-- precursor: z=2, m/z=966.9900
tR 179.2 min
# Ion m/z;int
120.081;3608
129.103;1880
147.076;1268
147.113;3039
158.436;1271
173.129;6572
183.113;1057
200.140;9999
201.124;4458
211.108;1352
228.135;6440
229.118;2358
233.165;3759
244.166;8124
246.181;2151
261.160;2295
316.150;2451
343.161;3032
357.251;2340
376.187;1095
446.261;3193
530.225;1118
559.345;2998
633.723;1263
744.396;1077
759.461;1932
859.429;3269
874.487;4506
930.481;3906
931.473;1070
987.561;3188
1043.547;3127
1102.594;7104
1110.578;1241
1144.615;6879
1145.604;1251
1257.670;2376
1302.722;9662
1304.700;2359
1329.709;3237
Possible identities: {"MDNNRSLDLDSIIAEVK": "99%"}
Modifications: none
Elemental formula: C80H137N23O30S
Precursor mass error: +1.7 ppm
Matched intensity: 29%
From protein: Keratin, type II cytoskeletal 1 (KRT1, P04264)
Residues: 339-355
Protein's organism: Homo sapiens
Measured neutral mass: 1931.965 Da
Interpreted peaks: 129.103 -> y1-H2O, 147.113 -> y1, 246.181 -> y2, 316.150 -> int SLD, 446.261 -> y4, 559.345 -> y5, 759.461 -> y7, 874.487 -> y8, 1102.594 -> y10, 1302.722 -> y12

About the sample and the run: Sample source (organism): Homo sapiens. Fragmentation: HCD.